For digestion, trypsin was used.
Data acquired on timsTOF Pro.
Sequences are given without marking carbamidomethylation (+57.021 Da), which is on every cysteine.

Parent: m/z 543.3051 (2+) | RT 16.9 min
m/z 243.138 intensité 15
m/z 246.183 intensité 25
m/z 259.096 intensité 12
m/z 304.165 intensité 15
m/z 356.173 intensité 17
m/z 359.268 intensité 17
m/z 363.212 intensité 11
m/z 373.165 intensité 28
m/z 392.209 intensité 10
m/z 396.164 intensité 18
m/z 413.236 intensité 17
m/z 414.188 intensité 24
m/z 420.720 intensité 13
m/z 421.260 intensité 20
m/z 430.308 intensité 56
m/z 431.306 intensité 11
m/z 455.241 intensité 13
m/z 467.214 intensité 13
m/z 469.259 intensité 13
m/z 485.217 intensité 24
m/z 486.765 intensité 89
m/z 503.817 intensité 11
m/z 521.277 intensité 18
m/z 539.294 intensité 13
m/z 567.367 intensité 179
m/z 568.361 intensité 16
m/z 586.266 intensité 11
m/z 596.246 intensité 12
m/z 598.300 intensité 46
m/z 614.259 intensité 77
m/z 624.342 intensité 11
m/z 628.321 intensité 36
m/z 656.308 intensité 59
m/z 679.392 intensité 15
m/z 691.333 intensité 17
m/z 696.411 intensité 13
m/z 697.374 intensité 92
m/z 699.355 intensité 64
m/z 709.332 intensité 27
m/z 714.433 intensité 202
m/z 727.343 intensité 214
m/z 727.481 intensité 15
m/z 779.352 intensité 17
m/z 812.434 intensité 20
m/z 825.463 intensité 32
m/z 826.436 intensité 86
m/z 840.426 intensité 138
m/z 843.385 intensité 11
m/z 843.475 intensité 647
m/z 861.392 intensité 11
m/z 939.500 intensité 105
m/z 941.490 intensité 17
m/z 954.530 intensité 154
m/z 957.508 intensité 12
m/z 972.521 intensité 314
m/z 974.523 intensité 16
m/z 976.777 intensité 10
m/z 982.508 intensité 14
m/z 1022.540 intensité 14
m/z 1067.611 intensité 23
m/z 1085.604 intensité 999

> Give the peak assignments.
- 246.183: y(2) +VK
- 359.268: y(3) +I
- 430.308: y(4) +A
- 567.367: y(5) +H
- 714.433: y(6) +F
- 843.475: y(7) +E
- 972.521: y(8) +E
- 486.765: y(8) 2+
- 243.138: b(2) +LE
- 656.308: b(5) +EFH
- 727.343: b(6) +A
- 840.426: b(7) +I
- 420.720: b(7) 2+
- 939.500: b(8) +V
- 825.463: y(7)-H2O
- 413.236: y(7)-H2O 2+
- 709.332: b(6)-H2O
- 699.355: a(6)
- 812.434: a(7)
- 1085.604: parent
- 259.096: EE internal
- 356.173: FHA internal
- 421.260: HAIV internal
- 469.259: FHAI internal
- 485.217: EFHA internal

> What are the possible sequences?
LEEFHAIVK
How sure: near certain, 99%

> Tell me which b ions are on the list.
b2, b5, b6, b7 and b8.

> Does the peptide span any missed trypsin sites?
Zero missed sites.